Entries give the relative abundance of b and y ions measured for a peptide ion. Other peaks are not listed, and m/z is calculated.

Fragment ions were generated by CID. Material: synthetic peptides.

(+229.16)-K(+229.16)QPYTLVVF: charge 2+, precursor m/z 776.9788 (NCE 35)
488.305 | 2 <b4(2+)>
538.829 | 4 <b5(2+)>
587.428 | 1 <b1>
595.371 | 21 <b6(2+)>
644.905 | 100 <b7(2+)>
694.439 | 46 <b8(2+)>
715.487 | 2 <b2>
1288.803 | 1 <b7>

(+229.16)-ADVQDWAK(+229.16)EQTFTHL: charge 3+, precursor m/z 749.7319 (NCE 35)
269.161 | 12 <y2>
301.207 | 2 <b1>
370.208 | 9 <y3>
416.234 | 18 <b2>
515.303 | 6 <b3>
517.277 | 6 <y4>
616.845 | 4 <y8(2+)>
618.325 | 11 <y5>
643.361 | 10 <b4>
652.364 | 3 <y9(2+)>
686.885 | 23 <b8(2+)>
751.406 | 4 <b9(2+)>
758.388 | 46 <b5>
802.917 | 2 <y11(2+)>
815.435 | 32 <b10(2+)>
865.959 | 31 <b11(2+)>
866.946 | 9 <y12(2+)>
875.426 | 4 <y7>
916.481 | 17 <y13(2+)>
939.494 | 55 <b12(2+)>
944.468 | 5 <b6>
973.994 | 1 <y14(2+)>
990.017 | 100 <b13(2+)>
1015.505 | 5 <b7>
1058.547 | 1 <b14(2+)>
1232.684 | 2 <y8>

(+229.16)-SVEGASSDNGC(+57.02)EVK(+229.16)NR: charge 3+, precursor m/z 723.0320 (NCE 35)
289.162 | 1 <y2>
317.202 | 5 <b1>
323.714 | 1 <y3(2+)>
373.248 | 5 <y4(2+)>
416.271 | 3 <b2>
517.784 | 4 <y6(2+)>
545.313 | 13 <b3>
546.295 | 8 <y7(2+)>
602.335 | 9 <b4>
603.317 | 100 <y8(2+)>
646.420 | 5 <y3>
660.830 | 11 <y9(2+)>
673.372 | 16 <b5>
704.346 | 28 <y10(2+)>
745.488 | 2 <y4>
747.862 | 4 <y11(2+)>
760.404 | 4 <b6>
783.381 | 3 <y12(2+)>
811.891 | 16 <y13(2+)>
847.436 | 3 <b7>
874.531 | 2 <y5>
876.413 | 10 <y14(2+)>
925.947 | 3 <y15(2+)>
939.967 | 4 <b14(2+)>
962.463 | 41 <b8>
996.988 | 17 <b15(2+)>
1034.561 | 2 <y6>
1076.506 | 2 <b9>
1133.527 | 1 <b10>
1205.626 | 2 <y8>
1422.600 | 1 <b12>

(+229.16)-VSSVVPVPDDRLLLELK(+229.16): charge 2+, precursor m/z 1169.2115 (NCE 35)
376.276 | 8 <y1>
416.271 | 5 <b2>
489.360 | 9 <y2>
503.303 | 15 <b3>
602.371 | 32 <b4>
614.895 | 4 <y8(2+)>
618.402 | 4 <y3>
701.440 | 57 <b5>
720.935 | 3 <y10(2+)>
731.486 | 4 <y4>
798.492 | 4 <b6>
818.995 | 12 <y12(2+)>
844.570 | 3 <y5>
860.514 | 2 <b14(2+)>
868.530 | 5 <y13(2+)>
897.561 | 18 <b7>
918.064 | 1 <y14(2+)>
925.035 | 11 <b15(2+)>
957.655 | 5 <y6>
961.580 | 2 <y15(2+)>
981.577 | 6 <b16(2+)>
994.613 | 2 <b8>
1005.096 | 6 <y16(2+)>
1109.640 | 30 <b9>
1113.756 | 51 <y7>
1224.667 | 21 <b10>
1228.783 | 55 <y8>
1343.810 | 1 <y9>
1380.768 | 4 <b11>
1440.862 | 28 <y10>
1493.853 | 1 <b12>
1539.931 | 3 <y11>
1606.937 | 3 <b13>
1636.984 | 100 <y12>
1720.021 | 7 <b14>
1736.052 | 20 <y13>
1835.120 | 4 <y14>
1849.063 | 11 <b15>
1922.152 | 3 <y15>
1962.147 | 10 <b16>

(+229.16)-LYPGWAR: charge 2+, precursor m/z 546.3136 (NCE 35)
175.119 | 20 <y1>
246.156 | 2 <y2>
343.254 | 56 <b1>
432.235 | 3 <y3>
489.257 | 5 <y4>
506.318 | 100 <b2>
586.310 | 79 <y5>
603.370 | 2 <b3>
660.392 | 50 <b4>
749.373 | 85 <y6>
846.471 | 56 <b5>
917.508 | 50 <b6>

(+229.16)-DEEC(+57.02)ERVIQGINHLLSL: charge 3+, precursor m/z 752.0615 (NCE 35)
345.197 | 2 <b1>
474.240 | 1 <b2>
524.732 | 2 <b6(2+)>
574.266 | 1 <b7(2+)>
582.361 | 1 <y5>
603.282 | 2 <b3>
603.864 | 100 <y11(2+)>
630.808 | 6 <b8(2+)>
681.914 | 1 <y12(2+)>
694.838 | 7 <b9(2+)>
696.404 | 2 <y6>
723.348 | 5 <b10(2+)>
779.890 | 12 <b11(2+)>
826.451 | 1 <y14(2+)>
836.912 | 38 <b12(2+)>
866.509 | 1 <y8>
890.972 | 3 <y15(2+)>
892.356 | 4 <b5>
905.441 | 36 <b13(2+)>
955.494 | 2 <y16(2+)>
961.983 | 7 <b14(2+)>
1018.525 | 1 <b15(2+)>
1048.457 | 3 <b6>

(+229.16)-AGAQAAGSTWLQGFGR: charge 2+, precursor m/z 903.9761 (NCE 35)
301.207 | 19 <b1>
358.229 | 28 <b2>
379.209 | 5 <y3>
429.266 | 38 <b3>
436.230 | 19 <y4>
557.324 | 100 <b4>
564.289 | 16 <y5>
625.817 | 1 <y12(2+)>
628.362 | 74 <b5>
677.373 | 23 <y6>
699.399 | 59 <b6>
756.420 | 28 <b7>
843.452 | 31 <b8>
863.452 | 29 <y7>
944.500 | 28 <b9>
964.500 | 21 <y8>
1051.532 | 23 <y9>
1108.553 | 93 <y10>
1130.579 | 26 <b10>
1179.591 | 84 <y11>
1243.663 | 33 <b11>
1250.628 | 73 <y12>
1371.722 | 24 <b12>
1378.686 | 32 <y13>
1428.743 | 7 <b13>
1449.723 | 15 <y14>
1506.745 | 48 <y15>
1575.812 | 4 <b14>
1632.833 | 15 <b15>

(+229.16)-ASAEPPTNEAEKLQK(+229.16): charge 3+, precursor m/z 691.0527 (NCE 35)
301.207 | 4 <b1>
373.260 | 11 <y4(2+)>
376.276 | 31 <y1>
388.239 | 4 <b2>
437.782 | 4 <y5(2+)>
459.276 | 16 <b3>
473.300 | 11 <y6(2+)>
504.334 | 56 <y2>
588.319 | 100 <b4>
594.843 | 4 <y8(2+)>
617.418 | 78 <y3>
645.367 | 4 <y9(2+)>
727.870 | 2 <b12(2+)>
742.420 | 58 <y11(2+)>
745.513 | 18 <y4>
784.412 | 29 <b13(2+)>
806.941 | 4 <y12(2+)>
842.459 | 4 <y13(2+)>
848.441 | 18 <b14(2+)>
874.556 | 13 <y5>
883.472 | 9 <b7>
885.975 | 18 <y14(2+)>
945.593 | 9 <y6>
997.515 | 4 <b8>
1126.558 | 9 <b9>
1197.595 | 7 <b10>
1326.637 | 16 <b11>

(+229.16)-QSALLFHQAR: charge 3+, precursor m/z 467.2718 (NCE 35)
175.119 | 9 <y1>
246.156 | 9 <y2>
256.140 | 37 <y4(2+)>
329.675 | 39 <y5(2+)>
358.229 | 5 <b1>
374.215 | 48 <y3>
386.217 | 23 <y6(2+)>
442.759 | 14 <y7(2+)>
445.261 | 30 <b2>
478.277 | 2 <y8(2+)>
511.274 | 100 <y4>
513.800 | 19 <b7(2+)>
516.298 | 48 <b3>
521.793 | 22 <y9(2+)>
577.830 | 23 <b8(2+)>
613.348 | 10 <b9(2+)>
629.382 | 98 <b4>
658.342 | 77 <y5>
742.466 | 62 <b5>
771.426 | 16 <y6>
884.510 | 2 <y7>
889.534 | 21 <b6>

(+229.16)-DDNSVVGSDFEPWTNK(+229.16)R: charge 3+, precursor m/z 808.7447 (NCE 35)
345.197 | 6 <b1>
374.237 | 1 <y4(2+)>
460.224 | 18 <b2>
515.803 | 100 <y6(2+)>
532.377 | 1 <y2>
574.267 | 5 <b3>
580.325 | 4 <y7(2+)>
646.420 | 2 <y3>
653.859 | 64 <y8(2+)>
661.299 | 11 <b4>
711.372 | 3 <y9(2+)>
747.467 | 4 <y4>
754.888 | 4 <y10(2+)>
760.367 | 24 <b5>
783.399 | 14 <y11(2+)>
832.933 | 7 <y12(2+)>
859.436 | 18 <b6>
882.468 | 5 <y13(2+)>
916.457 | 7 <b7>
925.984 | 7 <y14(2+)>
933.547 | 4 <y5>
983.005 | 32 <y15(2+)>
1003.489 | 4 <b8>
1030.599 | 30 <y6>
1040.518 | 12 <y16(2+)>
1118.516 | 46 <b9>
1125.558 | 13 <b16(2+)>
1159.642 | 3 <y7>
1265.585 | 4 <b10>
1306.711 | 3 <y8>
1394.627 | 20 <b11>
1508.770 | 1 <y10>
1565.791 | 3 <y11>

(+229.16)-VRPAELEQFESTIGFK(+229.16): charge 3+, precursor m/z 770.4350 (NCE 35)
376.276 | 14 <y1>
391.740 | 2 <b5(2+)>
448.282 | 1 <b6(2+)>
485.340 | 1 <b2>
512.803 | 8 <b7(2+)>
523.344 | 21 <y2>
576.832 | 16 <b8(2+)>
579.324 | 7 <y8(2+)>
580.366 | 100 <y3>
650.367 | 16 <b9(2+)>
693.450 | 31 <y4>
714.888 | 60 <b10(2+)>
758.404 | 35 <b11(2+)>
782.472 | 2 <b5>
794.497 | 17 <y5>
808.928 | 42 <b12(2+)>
865.470 | 35 <b13(2+)>
881.529 | 23 <y6>
893.980 | 24 <b14(2+)>
895.556 | 3 <b6>
967.515 | 6 <b15(2+)>
991.033 | 1 <y15(2+)>
1010.572 | 9 <y7>
1024.599 | 6 <b7>
1152.657 | 5 <b8>
1157.640 | 4 <y8>
1285.699 | 1 <y9>
1299.726 | 3 <b9>
1428.768 | 2 <b10>

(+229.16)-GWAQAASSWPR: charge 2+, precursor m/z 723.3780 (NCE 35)
272.172 | 20 <y2>
287.192 | 34 <b1>
316.661 | 1 <y5(2+)>
451.728 | 5 <y8(2+)>
458.251 | 14 <y3>
473.271 | 50 <b2>
544.308 | 47 <b3>
545.283 | 21 <y4>
580.286 | 2 <y10(2+)>
632.315 | 31 <y5>
672.367 | 61 <b4>
703.352 | 49 <y6>
743.404 | 41 <b5>
774.389 | 46 <y7>
814.441 | 39 <b6>
901.473 | 27 <b7>
902.448 | 55 <y8>
973.485 | 64 <y9>
988.505 | 45 <b8>
1159.564 | 100 <y10>
1174.584 | 27 <b9>
1271.637 | 14 <b10>

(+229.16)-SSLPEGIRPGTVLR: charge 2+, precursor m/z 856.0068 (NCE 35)
288.203 | 1 <y2>
317.202 | 8 <b1>
387.271 | 2 <y3>
404.234 | 26 <b2>
484.804 | 12 <y9(2+)>
488.319 | 5 <y4>
517.318 | 52 <b3>
535.314 | 8 <b8(2+)>
545.341 | 2 <y5>
549.325 | 2 <y10(2+)>
597.851 | 12 <y11(2+)>
614.371 | 4 <b4>
642.393 | 68 <y6>
654.393 | 14 <y12(2+)>
662.875 | 3 <b11(2+)>
697.909 | 12 <y13(2+)>
712.409 | 7 <b12(2+)>
743.414 | 100 <b5>
768.951 | 30 <b13(2+)>
798.494 | 7 <y7>
800.435 | 13 <b6>
911.578 | 4 <y8>
913.519 | 15 <b7>
968.600 | 64 <y9>
1069.620 | 33 <b8>
1097.643 | 1 <y10>
1194.695 | 16 <y11>
1223.695 | 2 <b10>
1307.779 | 4 <y12>
1324.742 | 1 <b11>
1423.811 | 2 <b12>
1536.895 | 32 <b13>